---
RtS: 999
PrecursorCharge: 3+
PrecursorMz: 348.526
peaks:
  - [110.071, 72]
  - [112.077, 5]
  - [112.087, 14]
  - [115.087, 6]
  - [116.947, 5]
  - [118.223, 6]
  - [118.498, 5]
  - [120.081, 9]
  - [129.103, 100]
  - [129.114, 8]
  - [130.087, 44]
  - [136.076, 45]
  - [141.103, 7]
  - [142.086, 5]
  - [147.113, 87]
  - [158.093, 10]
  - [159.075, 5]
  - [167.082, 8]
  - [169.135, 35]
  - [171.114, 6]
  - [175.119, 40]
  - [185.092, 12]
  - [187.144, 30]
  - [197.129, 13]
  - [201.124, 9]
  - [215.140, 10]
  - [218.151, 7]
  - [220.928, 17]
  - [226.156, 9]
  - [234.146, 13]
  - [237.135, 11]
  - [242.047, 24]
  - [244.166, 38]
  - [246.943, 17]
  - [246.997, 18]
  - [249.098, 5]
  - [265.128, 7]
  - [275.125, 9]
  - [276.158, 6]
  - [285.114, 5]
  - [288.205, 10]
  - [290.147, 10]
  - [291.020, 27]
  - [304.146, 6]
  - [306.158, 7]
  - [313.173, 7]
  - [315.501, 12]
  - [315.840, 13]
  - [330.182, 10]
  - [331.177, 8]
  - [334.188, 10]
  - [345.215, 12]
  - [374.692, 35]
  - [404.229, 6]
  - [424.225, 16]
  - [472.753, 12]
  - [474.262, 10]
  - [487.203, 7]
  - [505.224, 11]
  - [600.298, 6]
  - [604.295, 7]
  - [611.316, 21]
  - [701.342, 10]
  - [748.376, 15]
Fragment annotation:
mz,ion
110.071,immonium H
129.103,y1-H2O
130.087,y1-NH3
147.113,y1
169.135,a2
197.129,b2
226.156,y2-H2O
244.166,y2
306.158,y5^2+
334.188,internal PVH
345.215,y3
374.692,y6^2+
424.225,y7^2+
472.753,y8^2+
474.262,y4
611.316,y5
701.342,internal PVHHET
748.376,y6
Plausible peptides:
* VPVHHETPK [99%]
Mods: none
Calculated mass: 1042.5560 Da
Matched intensity: 51%
Bond coverage: 8 of 8
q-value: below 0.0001

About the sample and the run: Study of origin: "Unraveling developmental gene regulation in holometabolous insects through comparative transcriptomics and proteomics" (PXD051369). Sample species: Bombyx mori. Recorded for this sample: material: whole animal; time: pupa, day 3 post-pupation; stage: pupa. Proteolysis was carried out with trypsin. Mass spectrometer Orbitrap Exploris 480, fragmentation HCD.